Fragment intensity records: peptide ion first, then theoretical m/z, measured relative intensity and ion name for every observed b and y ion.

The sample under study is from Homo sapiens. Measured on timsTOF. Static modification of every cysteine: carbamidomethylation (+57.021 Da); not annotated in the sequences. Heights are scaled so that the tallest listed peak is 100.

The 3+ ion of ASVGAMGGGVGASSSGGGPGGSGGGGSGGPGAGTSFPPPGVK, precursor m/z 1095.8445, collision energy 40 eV
594.36:53 "y6"
787.38:74 "b10"
820.90:65 "y20(2+)"
864.42:100 "y21(2+)"
986.53:38 "y10"
1176.53:45 "b15"
1250.08:43 "y32(2+)"

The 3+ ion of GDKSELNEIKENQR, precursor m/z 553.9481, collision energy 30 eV
303.18:21 "y2"
388.18:38 "b4"
394.22:64 "y6(2+)"
417.22:22 "y3"
458.75:30 "y7(2+)"
515.77:28 "y8(2+)"
517.23:17 "b5"
546.26:56 "y4"
572.31:36 "y9(2+)"
630.31:18 "b6"
636.83:22 "y10(2+)"
674.36:76 "y5"
680.35:100 "y11(2+)"
744.35:28 "b7"
744.39:27 "y12(2+)"
787.44:20 "y6"
873.39:18 "b8"
916.48:8 "y7"
986.48:9 "b9"
1030.53:26 "y8"
1143.61:9 "y9"

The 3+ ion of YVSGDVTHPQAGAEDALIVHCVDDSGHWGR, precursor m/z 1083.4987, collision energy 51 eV
663.28:91 "y11(2+)"
722.34:37 "b7"
769.35:64 "y13(2+)"
799.86:61 "b16(2+)"
814.36:40 "y7"
859.39:76 "b8"
1028.45:23 "y9"
1083.00:65 "y20(2+)"
1084.51:100 "b10"
1160.55:43 "b22(2+)"
1188.49:46 "y10"
1325.54:20 "y11"
1424.61:27 "y12"
1509.18:43 "b28(2+)"

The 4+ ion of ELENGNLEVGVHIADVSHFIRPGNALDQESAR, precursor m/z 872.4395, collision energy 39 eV
243.13:100 "b2"
372.18:99 "b3"
486.22:54 "b4"
543.24:59 "b5"
590.29:49 "y5"
646.32:81 "b12(2+)"
657.28:47 "b6"
657.33:73 "y12(2+)"
705.32:34 "y6"
787.41:77 "y14(2+)"
1006.50:70 "y18(2+)"
1098.56:93 "y20(2+)"
1167.09:85 "y21(2+)"
1245.14:50 "y23(2+)"

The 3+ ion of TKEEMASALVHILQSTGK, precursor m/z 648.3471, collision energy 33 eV
359.19:59 "b3"
389.18:100 "b7(2+)"
599.30:57 "b11(2+)"
627.36:80 "y12(2+)"
633.36:39 "y6"
728.40:97 "y14(2+)"
746.44:37 "y7"
792.92:78 "y15(2+)"
857.45:82 "y16(2+)"
883.50:43 "y8"
982.57:62 "y9"